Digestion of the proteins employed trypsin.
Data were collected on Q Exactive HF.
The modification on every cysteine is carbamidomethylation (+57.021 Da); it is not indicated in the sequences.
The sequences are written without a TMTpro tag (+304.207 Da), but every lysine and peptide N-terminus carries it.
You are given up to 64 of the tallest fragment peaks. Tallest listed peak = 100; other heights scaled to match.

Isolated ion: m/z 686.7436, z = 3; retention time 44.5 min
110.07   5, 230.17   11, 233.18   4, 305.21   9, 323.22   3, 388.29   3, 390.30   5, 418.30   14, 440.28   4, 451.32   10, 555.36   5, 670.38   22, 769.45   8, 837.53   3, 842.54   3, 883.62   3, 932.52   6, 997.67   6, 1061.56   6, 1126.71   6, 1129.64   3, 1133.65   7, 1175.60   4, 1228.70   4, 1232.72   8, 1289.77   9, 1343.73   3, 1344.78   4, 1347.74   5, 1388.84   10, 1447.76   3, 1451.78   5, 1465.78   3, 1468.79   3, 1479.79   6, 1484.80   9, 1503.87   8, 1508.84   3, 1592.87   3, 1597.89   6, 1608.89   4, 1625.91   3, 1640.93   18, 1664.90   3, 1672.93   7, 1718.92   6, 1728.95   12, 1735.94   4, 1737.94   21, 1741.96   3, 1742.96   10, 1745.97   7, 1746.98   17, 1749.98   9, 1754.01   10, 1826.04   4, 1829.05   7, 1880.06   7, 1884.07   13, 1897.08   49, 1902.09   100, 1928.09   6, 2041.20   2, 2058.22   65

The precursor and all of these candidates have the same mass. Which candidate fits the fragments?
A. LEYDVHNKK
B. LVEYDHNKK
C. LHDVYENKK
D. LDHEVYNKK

Option C, LHDVYENKK.

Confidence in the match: near certain, 99%
Peak identities: prec 2058.22 | b(3) 670.38 | y(8) 1640.93 | b(1) 418.30 | y(6) 1388.84 | y(1) 451.32 | y(5) 1289.77 | intact tag 305.21 | b(4) 769.45 | y(7) 1503.87 | y(4) 1126.71 | b(6) 1061.56 | b(5) 932.52 | y(3) 997.67 | b(2) 555.36 | a(1) 390.30 | imm. H 110.07 | b(7) 1175.60 | y(2) 883.62